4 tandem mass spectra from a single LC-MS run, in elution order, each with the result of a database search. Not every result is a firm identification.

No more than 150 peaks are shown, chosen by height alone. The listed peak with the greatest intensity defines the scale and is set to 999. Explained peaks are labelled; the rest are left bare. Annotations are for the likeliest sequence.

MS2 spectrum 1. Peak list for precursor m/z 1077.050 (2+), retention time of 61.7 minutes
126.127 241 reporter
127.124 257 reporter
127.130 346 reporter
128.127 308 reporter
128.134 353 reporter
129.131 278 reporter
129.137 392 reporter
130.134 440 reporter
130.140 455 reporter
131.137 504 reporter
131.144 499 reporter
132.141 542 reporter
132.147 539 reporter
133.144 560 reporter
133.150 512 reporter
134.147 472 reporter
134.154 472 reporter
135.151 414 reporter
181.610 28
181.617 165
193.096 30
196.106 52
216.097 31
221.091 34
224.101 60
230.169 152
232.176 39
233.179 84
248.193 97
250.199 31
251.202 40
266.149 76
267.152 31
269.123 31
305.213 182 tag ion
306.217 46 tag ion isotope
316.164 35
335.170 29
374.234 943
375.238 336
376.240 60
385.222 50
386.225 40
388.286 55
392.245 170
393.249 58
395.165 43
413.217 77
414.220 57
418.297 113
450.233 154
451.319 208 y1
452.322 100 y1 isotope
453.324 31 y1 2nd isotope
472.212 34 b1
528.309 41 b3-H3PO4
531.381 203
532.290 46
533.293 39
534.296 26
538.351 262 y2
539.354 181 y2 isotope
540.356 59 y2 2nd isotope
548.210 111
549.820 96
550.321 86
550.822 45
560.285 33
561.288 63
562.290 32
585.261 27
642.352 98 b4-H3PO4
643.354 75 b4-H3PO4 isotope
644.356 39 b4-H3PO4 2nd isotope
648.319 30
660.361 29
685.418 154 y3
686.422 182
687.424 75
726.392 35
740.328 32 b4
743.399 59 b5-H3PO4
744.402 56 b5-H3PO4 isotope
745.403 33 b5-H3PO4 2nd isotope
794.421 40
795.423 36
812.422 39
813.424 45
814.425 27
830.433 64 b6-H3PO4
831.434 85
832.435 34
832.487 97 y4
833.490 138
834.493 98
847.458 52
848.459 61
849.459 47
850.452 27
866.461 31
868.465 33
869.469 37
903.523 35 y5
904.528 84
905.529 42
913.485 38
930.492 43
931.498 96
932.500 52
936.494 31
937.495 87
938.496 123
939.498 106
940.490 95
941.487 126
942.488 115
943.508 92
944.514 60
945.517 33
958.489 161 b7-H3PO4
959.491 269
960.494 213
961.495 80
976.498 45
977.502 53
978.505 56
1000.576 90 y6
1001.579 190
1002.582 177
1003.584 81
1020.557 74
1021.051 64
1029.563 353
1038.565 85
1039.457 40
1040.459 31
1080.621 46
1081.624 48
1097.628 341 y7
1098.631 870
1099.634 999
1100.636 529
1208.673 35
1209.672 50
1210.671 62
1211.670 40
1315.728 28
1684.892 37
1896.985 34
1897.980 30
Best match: [TMTpro]-S[Phospho]PGNTSQPPAFFSK[TMTpro]
Probability correct: 99%
Modifications: a TMTpro tag on the N-terminus, phosphorylation on S1 and a TMTpro tag on K14
Theoretical neutral mass: 2152.0851 Da
Cleavages seen: 9 of 13
Source protein: Nuclear receptor corepressor 2 (NCOR2, Q9Y618)
Order not fixed by the main ion series: P2-N4, T5-Q7

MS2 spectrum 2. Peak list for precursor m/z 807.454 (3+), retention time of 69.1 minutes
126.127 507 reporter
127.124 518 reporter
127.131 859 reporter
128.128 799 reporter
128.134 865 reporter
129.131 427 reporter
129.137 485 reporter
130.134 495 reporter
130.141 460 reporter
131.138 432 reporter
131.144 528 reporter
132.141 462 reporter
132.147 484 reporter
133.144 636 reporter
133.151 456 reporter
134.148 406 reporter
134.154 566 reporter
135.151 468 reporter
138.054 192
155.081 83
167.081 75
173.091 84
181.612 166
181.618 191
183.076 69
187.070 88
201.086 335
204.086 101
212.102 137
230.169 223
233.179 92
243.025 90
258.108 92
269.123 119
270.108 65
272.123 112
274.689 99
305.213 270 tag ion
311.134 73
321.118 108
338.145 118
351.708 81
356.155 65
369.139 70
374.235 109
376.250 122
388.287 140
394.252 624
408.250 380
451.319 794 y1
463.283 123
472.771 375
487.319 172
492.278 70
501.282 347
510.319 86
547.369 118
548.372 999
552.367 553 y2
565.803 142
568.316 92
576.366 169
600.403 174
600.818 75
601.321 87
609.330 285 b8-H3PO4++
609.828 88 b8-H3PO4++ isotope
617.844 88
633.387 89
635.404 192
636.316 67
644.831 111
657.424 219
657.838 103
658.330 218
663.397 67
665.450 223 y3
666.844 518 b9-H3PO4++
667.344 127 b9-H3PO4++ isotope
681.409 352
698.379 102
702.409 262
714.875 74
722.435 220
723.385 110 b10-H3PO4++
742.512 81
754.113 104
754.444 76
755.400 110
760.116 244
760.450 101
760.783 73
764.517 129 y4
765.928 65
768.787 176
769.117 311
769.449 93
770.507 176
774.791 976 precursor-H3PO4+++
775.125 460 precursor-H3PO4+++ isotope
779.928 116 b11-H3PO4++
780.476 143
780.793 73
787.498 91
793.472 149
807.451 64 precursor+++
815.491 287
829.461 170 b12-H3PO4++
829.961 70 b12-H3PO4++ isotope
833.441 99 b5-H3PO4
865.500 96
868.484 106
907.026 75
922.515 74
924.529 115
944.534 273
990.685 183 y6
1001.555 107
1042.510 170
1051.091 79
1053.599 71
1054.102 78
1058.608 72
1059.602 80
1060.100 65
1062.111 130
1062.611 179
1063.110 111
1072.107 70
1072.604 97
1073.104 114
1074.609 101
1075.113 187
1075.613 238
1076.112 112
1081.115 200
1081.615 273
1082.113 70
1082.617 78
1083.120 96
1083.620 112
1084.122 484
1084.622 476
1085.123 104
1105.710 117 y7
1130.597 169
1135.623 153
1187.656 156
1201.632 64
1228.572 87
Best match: [TMTpro]-S[Phospho]TSRDRLDDIIVLTK[TMTpro]
Probability correct: 75%
Could also be: [TMTpro]-STS[Phospho]RDRLDDIIVLTK[TMTpro] (10%); [TMTpro]-ST[Phospho]SRDRLDDIIVLTK[TMTpro] (10%)
Source protein: LysM and putative peptidoglycan-binding domain-containing protein 3 (LYSMD3, Q7Z3D4)

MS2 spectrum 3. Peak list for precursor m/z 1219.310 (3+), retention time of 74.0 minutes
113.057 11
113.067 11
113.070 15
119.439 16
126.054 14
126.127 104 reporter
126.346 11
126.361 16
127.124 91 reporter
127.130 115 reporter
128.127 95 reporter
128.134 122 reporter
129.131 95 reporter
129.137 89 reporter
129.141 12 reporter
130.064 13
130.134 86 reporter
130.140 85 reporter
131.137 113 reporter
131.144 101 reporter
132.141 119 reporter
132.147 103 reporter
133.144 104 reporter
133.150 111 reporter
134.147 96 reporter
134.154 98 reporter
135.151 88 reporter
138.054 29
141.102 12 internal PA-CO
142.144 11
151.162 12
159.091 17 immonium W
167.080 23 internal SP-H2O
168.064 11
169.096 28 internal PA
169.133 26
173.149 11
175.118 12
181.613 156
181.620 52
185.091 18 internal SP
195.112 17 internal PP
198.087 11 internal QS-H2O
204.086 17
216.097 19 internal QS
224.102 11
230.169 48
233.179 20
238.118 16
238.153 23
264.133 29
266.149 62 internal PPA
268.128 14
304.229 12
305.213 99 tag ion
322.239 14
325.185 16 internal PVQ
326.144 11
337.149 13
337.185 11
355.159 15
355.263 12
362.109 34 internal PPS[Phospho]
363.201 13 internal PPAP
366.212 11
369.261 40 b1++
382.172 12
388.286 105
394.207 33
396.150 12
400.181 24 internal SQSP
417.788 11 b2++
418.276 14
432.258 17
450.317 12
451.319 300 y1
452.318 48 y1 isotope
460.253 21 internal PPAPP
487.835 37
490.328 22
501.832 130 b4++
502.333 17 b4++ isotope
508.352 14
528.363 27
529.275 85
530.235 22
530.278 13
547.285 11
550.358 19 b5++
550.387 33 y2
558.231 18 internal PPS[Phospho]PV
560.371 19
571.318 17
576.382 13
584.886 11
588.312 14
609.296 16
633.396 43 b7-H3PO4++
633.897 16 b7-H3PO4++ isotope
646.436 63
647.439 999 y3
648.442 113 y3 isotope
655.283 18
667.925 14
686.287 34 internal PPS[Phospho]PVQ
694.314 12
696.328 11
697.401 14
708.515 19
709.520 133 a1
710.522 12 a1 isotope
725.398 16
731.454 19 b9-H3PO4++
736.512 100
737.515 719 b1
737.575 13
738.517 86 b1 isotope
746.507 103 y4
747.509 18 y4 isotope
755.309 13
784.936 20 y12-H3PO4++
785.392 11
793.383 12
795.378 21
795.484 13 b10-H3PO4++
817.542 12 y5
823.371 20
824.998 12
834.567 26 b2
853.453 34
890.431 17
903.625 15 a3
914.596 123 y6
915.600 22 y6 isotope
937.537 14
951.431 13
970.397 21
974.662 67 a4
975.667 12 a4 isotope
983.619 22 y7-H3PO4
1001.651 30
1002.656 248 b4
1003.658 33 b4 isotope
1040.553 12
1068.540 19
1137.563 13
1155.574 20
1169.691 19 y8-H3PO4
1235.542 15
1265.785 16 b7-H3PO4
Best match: [TMTpro]-K[TMTpro]PPAPPS[Phospho]PVQSQSPSTNWS[Phospho]PAVPVK[TMTpro]
Probability correct: 90%
Modifications: a TMTpro tag on the N-terminus, a TMTpro tag on K1, phosphorylation on S7, phosphorylation on S19 and a TMTpro tag on K25
Theoretical neutral mass: 3654.9034 Da
Cleavages seen: 10 of 24
Source protein: Serine/arginine repetitive matrix protein 1 (SRRM1, Q8IYB3)
Order not fixed by the main ion series: P3-A4, P6-S19

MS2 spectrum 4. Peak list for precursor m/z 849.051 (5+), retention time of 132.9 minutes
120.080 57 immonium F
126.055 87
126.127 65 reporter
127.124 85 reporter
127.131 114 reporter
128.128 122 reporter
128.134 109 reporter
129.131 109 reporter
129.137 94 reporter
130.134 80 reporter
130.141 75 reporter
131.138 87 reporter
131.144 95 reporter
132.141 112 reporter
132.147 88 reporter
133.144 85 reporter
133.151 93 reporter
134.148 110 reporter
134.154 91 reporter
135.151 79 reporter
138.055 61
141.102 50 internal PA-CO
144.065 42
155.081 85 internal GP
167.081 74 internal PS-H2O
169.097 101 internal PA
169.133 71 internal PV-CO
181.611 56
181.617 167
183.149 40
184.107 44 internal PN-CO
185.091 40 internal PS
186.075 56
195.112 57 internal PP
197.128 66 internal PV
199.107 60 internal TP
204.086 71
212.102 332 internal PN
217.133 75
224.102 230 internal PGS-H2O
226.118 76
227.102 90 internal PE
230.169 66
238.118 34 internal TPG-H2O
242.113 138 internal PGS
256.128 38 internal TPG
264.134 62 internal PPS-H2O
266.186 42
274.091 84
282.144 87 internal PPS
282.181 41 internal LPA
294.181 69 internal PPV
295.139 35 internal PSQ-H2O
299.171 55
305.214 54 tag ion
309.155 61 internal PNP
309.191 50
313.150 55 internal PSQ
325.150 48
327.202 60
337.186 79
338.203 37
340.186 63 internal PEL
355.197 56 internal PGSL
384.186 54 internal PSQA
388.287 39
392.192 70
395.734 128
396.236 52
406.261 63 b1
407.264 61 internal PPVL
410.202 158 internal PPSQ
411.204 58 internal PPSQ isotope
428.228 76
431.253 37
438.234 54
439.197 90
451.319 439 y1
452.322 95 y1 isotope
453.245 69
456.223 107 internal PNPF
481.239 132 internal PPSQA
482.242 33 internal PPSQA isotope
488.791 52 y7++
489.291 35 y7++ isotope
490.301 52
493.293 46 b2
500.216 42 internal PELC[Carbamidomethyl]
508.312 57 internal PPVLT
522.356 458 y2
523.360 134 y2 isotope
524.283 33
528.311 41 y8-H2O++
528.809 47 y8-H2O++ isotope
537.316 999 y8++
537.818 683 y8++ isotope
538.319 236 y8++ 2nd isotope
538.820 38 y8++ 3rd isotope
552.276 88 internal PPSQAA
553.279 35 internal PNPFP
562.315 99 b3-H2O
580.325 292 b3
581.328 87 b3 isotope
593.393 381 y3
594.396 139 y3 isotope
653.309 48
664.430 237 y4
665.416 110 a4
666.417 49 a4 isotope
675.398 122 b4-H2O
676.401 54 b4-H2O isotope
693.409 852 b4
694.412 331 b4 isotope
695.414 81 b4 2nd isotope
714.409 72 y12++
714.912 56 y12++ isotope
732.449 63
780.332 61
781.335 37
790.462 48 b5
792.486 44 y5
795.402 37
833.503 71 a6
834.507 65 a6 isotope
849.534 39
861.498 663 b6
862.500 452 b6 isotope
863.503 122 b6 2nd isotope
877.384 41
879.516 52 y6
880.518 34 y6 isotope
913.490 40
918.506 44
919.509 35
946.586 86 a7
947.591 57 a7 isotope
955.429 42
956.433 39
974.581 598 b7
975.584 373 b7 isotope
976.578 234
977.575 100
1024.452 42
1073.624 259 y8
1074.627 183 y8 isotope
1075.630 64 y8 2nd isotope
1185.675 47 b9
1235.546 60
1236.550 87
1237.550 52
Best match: [TMTpro]-TSSLPAIPNPFPELC[Carbamidomethyl]GPGS[Phospho]PPVLTPGSLPPSQAAAK[TMTpro]
Probability correct: 60%
Could also be: [TMTpro]-TSSLPAIPNPFPELC[Carbamidomethyl]GPGSPPVLT[Phospho]PGSLPPSQAAAK[TMTpro] (30%)
Source protein: Growth factor receptor-bound protein 10 (GRB10, Q13322)

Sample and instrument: The analysed material came from Homo sapiens. Sample conditions: strain: RPE1; material: cells; tmt mix: wild type and Cdh1 mutant, barasertib and untreated. Enzyme: trypsin. The measurements used Orbitrap Eclipse as the mass spectrometer and HCD for fragmentation.